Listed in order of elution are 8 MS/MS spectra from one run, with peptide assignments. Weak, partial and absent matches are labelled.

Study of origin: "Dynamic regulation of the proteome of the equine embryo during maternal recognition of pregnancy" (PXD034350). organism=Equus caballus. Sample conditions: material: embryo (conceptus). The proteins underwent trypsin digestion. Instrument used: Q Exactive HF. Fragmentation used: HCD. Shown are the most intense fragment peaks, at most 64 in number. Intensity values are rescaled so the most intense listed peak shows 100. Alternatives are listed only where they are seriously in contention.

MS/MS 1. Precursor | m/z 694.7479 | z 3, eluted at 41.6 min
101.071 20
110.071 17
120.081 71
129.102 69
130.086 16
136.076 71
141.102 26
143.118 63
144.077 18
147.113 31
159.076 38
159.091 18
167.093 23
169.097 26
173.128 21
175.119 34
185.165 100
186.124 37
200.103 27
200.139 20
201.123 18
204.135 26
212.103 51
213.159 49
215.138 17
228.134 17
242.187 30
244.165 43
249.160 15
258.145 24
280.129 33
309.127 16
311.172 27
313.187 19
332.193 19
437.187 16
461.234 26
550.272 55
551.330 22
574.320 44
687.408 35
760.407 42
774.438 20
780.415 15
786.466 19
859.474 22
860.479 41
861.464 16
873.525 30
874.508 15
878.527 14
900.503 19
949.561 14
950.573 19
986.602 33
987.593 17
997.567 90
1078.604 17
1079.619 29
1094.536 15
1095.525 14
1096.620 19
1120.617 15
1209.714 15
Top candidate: LVAQLYK[Carbamidomethyl]IVPNVLLEQGK (confidence 0.60); [Carbamidomethyl]-LVAQLYKIVPNVLLEQGK (confidence 0.10)
What each peak is under the best match:
101.071 20 imm(Q)
110.071 17 ?
120.081 71 ?
129.102 69 y1-18
130.086 16 y1-17
136.076 71 imm(Y)
141.102 26 ?
143.118 63 ?
144.077 18 ?
147.113 31 y1
159.076 38 ?
159.091 18 ?
167.093 23 ?
169.097 26 ?
173.128 21 ?
175.119 34 ?
185.165 100 a2
186.124 37 y2-18
200.103 27 ?
200.139 20 ?
201.123 18 ?
204.135 26 y2
212.103 51 ?
213.159 49 b2
215.138 17 ?
228.134 17 ?
242.187 30 ?
244.165 43 ?
249.160 15 ?
258.145 24 ?
280.129 33 ?
309.127 16 ?
311.172 27 internal VPN
313.187 19 internal AQL
332.193 19 y3
437.187 16 ?
461.234 26 y4
550.272 55 ?
551.330 22 ?
574.320 44 y5
687.408 35 y6
760.407 42 ?
774.438 20 ?
780.415 15 ?
786.466 19 y7
859.474 22 ?
860.479 41 ?
861.464 16 ?
873.525 30 b7
874.508 15 ?
878.527 14 ?
900.503 19 y8
949.561 14 ?
950.573 19 ?
986.602 33 b8
987.593 17 ?
997.567 90 y9
1078.604 17 ?
1079.619 29 y10-17
1094.536 15 ?
1095.525 14 ?
1096.620 19 y10
1120.617 15 ?
1209.714 15 y11

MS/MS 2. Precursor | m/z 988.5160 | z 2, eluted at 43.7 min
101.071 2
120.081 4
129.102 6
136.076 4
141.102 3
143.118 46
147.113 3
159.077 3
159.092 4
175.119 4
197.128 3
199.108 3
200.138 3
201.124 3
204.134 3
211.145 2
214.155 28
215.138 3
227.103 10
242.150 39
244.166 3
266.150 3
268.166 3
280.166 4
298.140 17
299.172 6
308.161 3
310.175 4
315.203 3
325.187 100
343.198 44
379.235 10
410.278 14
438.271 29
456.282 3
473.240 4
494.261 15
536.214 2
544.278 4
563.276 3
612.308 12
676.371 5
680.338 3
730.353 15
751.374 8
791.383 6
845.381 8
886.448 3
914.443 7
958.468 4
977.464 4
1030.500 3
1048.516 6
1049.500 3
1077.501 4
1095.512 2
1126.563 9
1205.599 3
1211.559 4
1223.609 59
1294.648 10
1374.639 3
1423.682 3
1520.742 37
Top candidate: [Carbamidomethyl]-LATLPEAPPAIDWAYYK (confidence 0.75)
What each peak is:
101.071 2 ?
120.081 4 ?
129.102 6 y1-18
136.076 4 imm(Y)
141.102 3 ?
143.118 46 a1
147.113 3 y1
159.077 3 ?
159.092 4 imm(W)
175.119 4 ?
197.128 3 internal TL-18
199.108 3 internal PE-28
200.138 3 ?
201.124 3 ?
204.134 3 ?
211.145 2 internal LP
214.155 28 a2
215.138 3 internal TL
227.103 10 internal PE
242.150 39 b2
244.166 3 ?
266.150 3 internal APP
268.166 3 ?
280.166 4 ?
298.140 17 internal PEA
299.172 6 ?
308.161 3 ?
310.175 4 y2
315.203 3 a3
325.187 100 b3-18
343.198 44 b3
379.235 10 internal PPAI
410.278 14 ?
438.271 29 b4-18
456.282 3 b4
473.240 4 y3
494.261 15 internal PPAID
536.214 2 internal DWAY
544.278 4 y4
563.276 3 ?
612.308 12 y10^2
676.371 5 ?
680.338 3 internal PPAIDW
730.353 15 y5
751.374 8 ?
791.383 6 ?
845.381 8 y6
886.448 3 ?
914.443 7 ?
958.468 4 y7
977.464 4 ?
1030.500 3 ?
1048.516 6 ?
1049.500 3 ?
1077.501 4 ?
1095.512 2 ?
1126.563 9 y9
1205.599 3 y10-18
1211.559 4 ?
1223.609 59 y10
1294.648 10 y11
1374.639 3 ?
1423.682 3 y12
1520.742 37 y13

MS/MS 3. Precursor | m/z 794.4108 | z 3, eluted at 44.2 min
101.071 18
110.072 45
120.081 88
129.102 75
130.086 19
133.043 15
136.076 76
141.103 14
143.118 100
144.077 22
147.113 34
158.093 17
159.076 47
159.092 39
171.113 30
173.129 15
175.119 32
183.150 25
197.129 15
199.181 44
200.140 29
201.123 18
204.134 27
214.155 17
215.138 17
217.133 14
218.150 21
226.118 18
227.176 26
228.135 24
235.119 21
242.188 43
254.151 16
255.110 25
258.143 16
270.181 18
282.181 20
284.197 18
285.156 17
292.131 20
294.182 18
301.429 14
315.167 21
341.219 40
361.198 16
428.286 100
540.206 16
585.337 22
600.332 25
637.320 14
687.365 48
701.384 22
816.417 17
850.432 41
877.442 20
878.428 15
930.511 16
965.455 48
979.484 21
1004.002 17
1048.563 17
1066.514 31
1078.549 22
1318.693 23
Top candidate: LIFPHVELDLHSYDLGIENR selected as M+1 (confidence 0.80)
What each peak is:
101.071 18 ?
110.072 45 imm(H)
120.081 88 imm(F)
129.102 75 ?
130.086 19 ?
133.043 15 ?
136.076 76 imm(Y)
141.103 14 ?
143.118 100 ?
144.077 22 ?
147.113 34 ?
158.093 17 y1-17
159.076 47 ?
159.092 39 ?
171.113 30 ?
173.129 15 ?
175.119 32 y1
183.150 25 ?
197.129 15 ?
199.181 44 a2
200.140 29 ?
201.123 18 ?
204.134 27 ?
214.155 17 ?
215.138 17 ?
217.133 14 ?
218.150 21 ?
226.118 18 ?
227.176 26 b2
228.135 24 ?
235.119 21 ?
242.188 43 ?
254.151 16 ?
255.110 25 ?
258.143 16 ?
270.181 18 ?
282.181 20 ?
284.197 18 internal LGI
285.156 17 ?
292.131 20 ?
294.182 18 ?
301.429 14 ?
315.167 21 ?
341.219 40 ?
361.198 16 ?
428.286 100 ?
540.206 16 ?
585.337 22 ?
600.332 25 ?
637.320 14 ?
687.365 48 ?
701.384 22 y6
816.417 17 y7
850.432 41 ?
877.442 20 ?
878.428 15 y15-17^2
930.511 16 ?
965.455 48 ?
979.484 21 y8
1004.002 17 y17^2
1048.563 17 ?
1066.514 31 y9
1078.549 22 ?
1318.693 23 ?

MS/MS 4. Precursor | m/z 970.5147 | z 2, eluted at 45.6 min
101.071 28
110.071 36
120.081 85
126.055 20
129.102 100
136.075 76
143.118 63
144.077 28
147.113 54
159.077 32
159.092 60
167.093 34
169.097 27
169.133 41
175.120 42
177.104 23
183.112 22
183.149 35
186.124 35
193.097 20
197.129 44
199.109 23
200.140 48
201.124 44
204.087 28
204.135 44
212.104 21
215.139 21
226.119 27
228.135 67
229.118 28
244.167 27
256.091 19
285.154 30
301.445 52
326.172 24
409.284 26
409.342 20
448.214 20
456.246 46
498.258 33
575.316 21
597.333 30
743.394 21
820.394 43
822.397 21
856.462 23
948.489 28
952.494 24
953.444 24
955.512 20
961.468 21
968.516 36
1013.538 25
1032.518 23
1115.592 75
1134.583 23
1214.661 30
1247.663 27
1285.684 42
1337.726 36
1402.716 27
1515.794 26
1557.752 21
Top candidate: DLPVTEAVFSALVTGH[Carbamidomethyl]AR (confidence 0.35)
What each peak is:
101.071 28 ?
110.071 36 imm(H)
120.081 85 imm(F)
126.055 20 ?
129.102 100 ?
136.075 76 ?
143.118 63 ?
144.077 28 ?
147.113 54 ?
159.077 32 ?
159.092 60 ?
167.093 34 ?
169.097 27 ?
169.133 41 ?
175.120 42 y1
177.104 23 ?
183.112 22 ?
183.149 35 ?
186.124 35 ?
193.097 20 ?
197.129 44 ?
199.109 23 ?
200.140 48 ?
201.124 44 a2
204.087 28 ?
204.135 44 ?
212.104 21 ?
215.139 21 ?
226.119 27 ?
228.135 67 ?
229.118 28 b2
244.167 27 ?
256.091 19 ?
285.154 30 ?
301.445 52 ?
326.172 24 b3
409.284 26 ?
409.342 20 ?
448.214 20 ?
456.246 46 ?
498.258 33 internal PVTEA
575.316 21 ?
597.333 30 ?
743.394 21 ?
820.394 43 ?
822.397 21 ?
856.462 23 y16^2
948.489 28 ?
952.494 24 ?
953.444 24 ?
955.512 20 ?
961.468 21 ?
968.516 36 y9
1013.538 25 ?
1032.518 23 ?
1115.592 75 y10
1134.583 23 ?
1214.661 30 y11
1247.663 27 ?
1285.684 42 y12
1337.726 36 ?
1402.716 27 ?
1515.794 26 y14
1557.752 21 ?

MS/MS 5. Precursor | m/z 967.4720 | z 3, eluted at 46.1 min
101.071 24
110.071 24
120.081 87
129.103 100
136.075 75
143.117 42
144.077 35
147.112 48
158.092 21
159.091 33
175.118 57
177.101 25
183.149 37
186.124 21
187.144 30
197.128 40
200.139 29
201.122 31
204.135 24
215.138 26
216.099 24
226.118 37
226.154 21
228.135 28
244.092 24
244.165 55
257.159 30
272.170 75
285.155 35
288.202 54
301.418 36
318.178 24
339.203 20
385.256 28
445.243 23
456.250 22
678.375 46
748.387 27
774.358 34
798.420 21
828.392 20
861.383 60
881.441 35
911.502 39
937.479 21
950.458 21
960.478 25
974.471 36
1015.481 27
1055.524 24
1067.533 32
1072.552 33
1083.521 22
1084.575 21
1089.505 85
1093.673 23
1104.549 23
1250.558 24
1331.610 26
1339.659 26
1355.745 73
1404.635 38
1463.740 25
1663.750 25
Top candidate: TPGNLPTSLEGLSN[Deamidated]LTDVDLSC[Carbamidomethyl]NDLPR selected as M+1 (confidence 0.75); TPGNLPTSLEGLSNLTDVDLSC[Carbamidomethyl]NDLPR selected as M+2 (confidence 0.10); TPGN[Deamidated]LPTSLEGLSNLTDVDLSC[Carbamidomethyl]NDLPR selected as M+1 (confidence 0.05)
What each peak is under the best match:
101.071 24 ?
110.071 24 ?
120.081 87 ?
129.103 100 ?
136.075 75 ?
143.117 42 ?
144.077 35 ?
147.112 48 ?
158.092 21 y1-17
159.091 33 ?
175.118 57 y1
177.101 25 ?
183.149 37 ?
186.124 21 ?
187.144 30 ?
197.128 40 ?
200.139 29 ?
201.122 31 ?
204.135 24 ?
215.138 26 ?
216.099 24 ?
226.118 37 ?
226.154 21 ?
228.135 28 a3
244.092 24 ?
244.165 55 ?
257.159 30 ?
272.170 75 y2
285.155 35 internal GNL
288.202 54 ?
301.418 36 ?
318.178 24 ?
339.203 20 ?
385.256 28 y3
445.243 23 ?
456.250 22 ?
678.375 46 ?
748.387 27 ?
774.358 34 y6
798.420 21 ?
828.392 20 ?
861.383 60 y7
881.441 35 ?
911.502 39 ?
937.479 21 ?
950.458 21 ?
960.478 25 ?
974.471 36 y8
1015.481 27 ?
1055.524 24 ?
1067.533 32 b11
1072.552 33 ?
1083.521 22 ?
1084.575 21 ?
1089.505 85 y9
1093.673 23 ?
1104.549 23 ?
1250.558 24 ?
1331.610 26 ?
1339.659 26 ?
1355.745 73 ?
1404.635 38 y12
1463.740 25 ?
1663.750 25 ?

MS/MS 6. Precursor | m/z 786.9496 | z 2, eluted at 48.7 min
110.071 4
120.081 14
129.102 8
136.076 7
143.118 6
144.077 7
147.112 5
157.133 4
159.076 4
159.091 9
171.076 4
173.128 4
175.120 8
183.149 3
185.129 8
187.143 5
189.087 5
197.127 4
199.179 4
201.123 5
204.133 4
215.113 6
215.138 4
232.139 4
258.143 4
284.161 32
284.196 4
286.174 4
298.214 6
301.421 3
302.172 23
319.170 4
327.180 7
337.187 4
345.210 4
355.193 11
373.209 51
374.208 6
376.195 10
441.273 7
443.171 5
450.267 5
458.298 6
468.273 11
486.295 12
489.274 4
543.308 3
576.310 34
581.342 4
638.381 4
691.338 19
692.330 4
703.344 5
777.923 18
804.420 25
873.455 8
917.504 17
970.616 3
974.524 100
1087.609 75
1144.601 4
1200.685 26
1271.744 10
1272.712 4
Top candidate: not identified

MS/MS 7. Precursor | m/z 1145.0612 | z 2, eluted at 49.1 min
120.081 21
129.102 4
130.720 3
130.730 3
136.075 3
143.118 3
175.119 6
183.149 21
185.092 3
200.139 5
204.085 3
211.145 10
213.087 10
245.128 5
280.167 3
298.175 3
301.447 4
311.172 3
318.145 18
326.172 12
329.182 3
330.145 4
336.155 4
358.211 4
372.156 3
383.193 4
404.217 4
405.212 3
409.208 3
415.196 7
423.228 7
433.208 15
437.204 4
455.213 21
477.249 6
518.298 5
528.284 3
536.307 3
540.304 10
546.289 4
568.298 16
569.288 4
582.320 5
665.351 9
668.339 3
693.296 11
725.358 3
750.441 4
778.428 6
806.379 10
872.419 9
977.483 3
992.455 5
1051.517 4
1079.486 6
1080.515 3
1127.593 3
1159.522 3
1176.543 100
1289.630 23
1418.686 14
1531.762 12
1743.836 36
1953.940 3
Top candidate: STFPLPDLELPSWLSN[Ammonia-loss]GNYR (confidence 0.35); STFPLPDLELPSWLSNGN[Ammonia-loss]YR (confidence 0.35)
What each peak is under the best match:
120.081 21 imm(F)
129.102 4 ?
130.720 3 ?
130.730 3 ?
136.075 3 imm(Y)
143.118 3 ?
175.119 6 y1
183.149 21 internal PL-28
185.092 3 internal PS
200.139 5 ?
204.085 3 ?
211.145 10 internal PL
213.087 10 internal PD
245.128 5 internal FP
280.167 3 internal LPS-18
298.175 3 internal LPS
301.447 4 ?
311.172 3 ?
318.145 18 b3-18
326.172 12 internal LPD
329.182 3 ?
330.145 4 ?
336.155 4 b3
358.211 4 internal FPL
372.156 3 ?
383.193 4 ?
404.217 4 ?
405.212 3 a4
409.208 3 ?
415.196 7 b4-18
423.228 7 ?
433.208 15 b4
437.204 4 ?
455.213 21 internal PDLE
477.249 6 ?
518.298 5 a5
528.284 3 b5-18
536.307 3 internal PLPDL
540.304 10 ?
546.289 4 b5
568.298 16 internal PDLEL
569.288 4 ?
582.320 5 ?
665.351 9 internal PLPDLE
668.339 3 ?
693.296 11 y6
725.358 3 ?
750.441 4 ?
778.428 6 ?
806.379 10 y7
872.419 9 y15^2
977.483 3 y17^2
992.455 5 y8
1051.517 4 ?
1079.486 6 y9
1080.515 3 ?
1127.593 3 ?
1159.522 3 y10-17
1176.543 100 y10
1289.630 23 y11
1418.686 14 y12
1531.762 12 y13
1743.836 36 y15
1953.940 3 ?

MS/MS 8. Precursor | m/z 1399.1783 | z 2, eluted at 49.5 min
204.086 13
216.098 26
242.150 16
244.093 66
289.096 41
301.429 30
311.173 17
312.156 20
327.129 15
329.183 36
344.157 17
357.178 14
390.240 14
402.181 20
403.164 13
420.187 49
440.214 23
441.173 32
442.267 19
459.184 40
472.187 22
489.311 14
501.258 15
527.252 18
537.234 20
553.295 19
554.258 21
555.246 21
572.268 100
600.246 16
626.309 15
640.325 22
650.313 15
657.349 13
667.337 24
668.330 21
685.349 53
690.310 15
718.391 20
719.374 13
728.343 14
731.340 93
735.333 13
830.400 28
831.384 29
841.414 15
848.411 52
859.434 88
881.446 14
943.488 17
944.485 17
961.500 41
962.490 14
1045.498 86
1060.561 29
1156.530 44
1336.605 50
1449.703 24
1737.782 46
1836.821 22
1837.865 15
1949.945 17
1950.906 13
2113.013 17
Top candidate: DQSQLLYLVC[Carbamidomethyl]QLYQGEKPDVC[Carbamidomethyl]QL (confidence 0.99)
What each peak is:
204.086 13 ?
216.098 26 a2
242.150 16 y2-18
244.093 66 b2
289.096 41 internal C[Carbamidomethyl]Q
301.429 30 ?
311.173 17 internal SQL-18
312.156 20 internal PDV
327.129 15 ?
329.183 36 internal SQL
344.157 17 internal QSQ
357.178 14 ?
390.240 14 internal LLY
402.181 20 y3-18
403.164 13 y3-17
420.187 49 y3
440.214 23 ?
441.173 32 b4-18
442.267 19 internal SQLL
459.184 40 b4
472.187 22 internal PDVC[Carbamidomethyl]
489.311 14 internal LYLV
501.258 15 ?
527.252 18 ?
537.234 20 ?
553.295 19 ?
554.258 21 b5-18
555.246 21 b5-17
572.268 100 b5
600.246 16 internal PDVC[Carbamidomethyl]Q
626.309 15 ?
640.325 22 ?
650.313 15 ?
657.349 13 ?
667.337 24 b6-18
668.330 21 b6-17
685.349 53 b6
690.310 15 ?
718.391 20 ?
719.374 13 ?
728.343 14 ?
731.340 93 y6
735.333 13 ?
830.400 28 b7-18
831.384 29 b7-17
841.414 15 ?
848.411 52 b7
859.434 88 y7
881.446 14 ?
943.488 17 b8-18
944.485 17 b8-18 M+1
961.500 41 b8
962.490 14 ?
1045.498 86 y9
1060.561 29 b9
1156.530 44 y10-17
1336.605 50 ?
1449.703 24 y12
1737.782 46 y14
1836.821 22 ?
1837.865 15 ?
1949.945 17 y16
1950.906 13 ?
2113.013 17 y17